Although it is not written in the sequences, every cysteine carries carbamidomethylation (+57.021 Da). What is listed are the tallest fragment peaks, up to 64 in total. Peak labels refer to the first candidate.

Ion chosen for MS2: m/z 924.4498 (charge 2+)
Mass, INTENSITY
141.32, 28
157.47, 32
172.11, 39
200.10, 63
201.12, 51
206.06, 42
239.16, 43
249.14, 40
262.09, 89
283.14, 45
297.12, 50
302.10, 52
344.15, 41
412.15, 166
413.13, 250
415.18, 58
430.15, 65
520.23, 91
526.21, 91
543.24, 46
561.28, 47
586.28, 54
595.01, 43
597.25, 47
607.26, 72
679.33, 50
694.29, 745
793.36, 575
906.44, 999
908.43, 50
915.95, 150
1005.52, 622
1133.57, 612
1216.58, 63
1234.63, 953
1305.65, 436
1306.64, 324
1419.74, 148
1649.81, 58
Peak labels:
  520.23 y(5)
  607.26 y(6)
  694.29 y(7)
  793.36 y(8)
  906.44 y(9)
  1005.52 y(10)
  1133.57 y(11)
  1234.63 y(12)
  1305.65 y(13)
  200.10 b(2)
  430.15 b(4)
  543.24 b(5)
  297.12 b(3)-H2O
  412.15 b(4)-H2O
  413.13 b(4)-NH3
  526.21 b(5)-NH3
  597.25 b(6)-NH3
  172.11 a(2)
  302.10 int(ADD)
  344.15 int(DDL)
  415.18 int(ADDL)
Sequences that fit: {"QADDLATQVLVSSGCAGR": "99%"}
Molecular formula: C74H126N24O29S
Theoretical neutral mass: 1846.8843 Da
Precursor mass error: +0.4 ppm
Explained intensity: 82%
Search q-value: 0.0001
From protein: GMP synthase (glutamine-hydrolyzing) (LOC113499351, A0A7E5W4L0)
Taxon: Trichoplusia ni
Residues the ladder does not order: Q1-A2, G14-R18

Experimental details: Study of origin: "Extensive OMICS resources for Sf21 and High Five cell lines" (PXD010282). The study covers Spodoptera frugiperda and Trichoplusia ni. The protein sample was treated with trypsin for digestion. These are deconvoluted peaks, so an ion of higher charge, the precursor included, can appear at its 1+ m/z.